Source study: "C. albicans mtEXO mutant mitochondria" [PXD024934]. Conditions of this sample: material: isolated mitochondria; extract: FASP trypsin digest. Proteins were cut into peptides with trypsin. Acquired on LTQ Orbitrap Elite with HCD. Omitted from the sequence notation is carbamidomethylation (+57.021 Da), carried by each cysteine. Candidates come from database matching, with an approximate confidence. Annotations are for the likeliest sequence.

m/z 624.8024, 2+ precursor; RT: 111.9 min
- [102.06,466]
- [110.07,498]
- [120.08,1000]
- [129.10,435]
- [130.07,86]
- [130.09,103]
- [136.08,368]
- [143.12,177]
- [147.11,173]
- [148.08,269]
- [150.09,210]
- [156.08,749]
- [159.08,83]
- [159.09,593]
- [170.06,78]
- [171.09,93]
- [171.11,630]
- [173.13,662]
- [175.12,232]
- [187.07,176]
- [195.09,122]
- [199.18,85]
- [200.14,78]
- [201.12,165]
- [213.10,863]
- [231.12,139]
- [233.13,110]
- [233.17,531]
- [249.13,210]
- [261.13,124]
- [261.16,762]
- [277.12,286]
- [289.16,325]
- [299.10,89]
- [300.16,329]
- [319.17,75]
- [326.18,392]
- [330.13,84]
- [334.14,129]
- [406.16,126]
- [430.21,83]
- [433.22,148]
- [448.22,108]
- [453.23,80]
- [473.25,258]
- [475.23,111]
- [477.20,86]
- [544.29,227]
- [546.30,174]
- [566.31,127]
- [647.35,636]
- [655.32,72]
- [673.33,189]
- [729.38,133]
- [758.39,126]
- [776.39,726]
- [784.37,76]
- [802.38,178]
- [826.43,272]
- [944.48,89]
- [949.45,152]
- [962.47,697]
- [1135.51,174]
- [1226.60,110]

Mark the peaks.
y(1) +H	156.08
y(2) +G	213.10
y(3) +L	326.18
y(4) +F	473.25
y(5) +A	544.29
y(6) +E	673.33
y(7) +E	802.38
y(8) +F	949.45
y(10) +GE	1135.51
b(2) +IG	171.11
b(3) +E	300.16
y(2)-H2O	195.09
y(6)-H2O	655.32
y(7)-H2O	784.37
a(2)	143.12
EEA internal	330.13
GEF internal	334.14
EFE internal	406.16
FEEA internal	477.20
Imm-E	102.06
Imm-H	110.07
Imm-F	120.08

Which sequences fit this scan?
IGEFEEAFLGH
Probability: 0.99

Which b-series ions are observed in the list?
b2 and b3.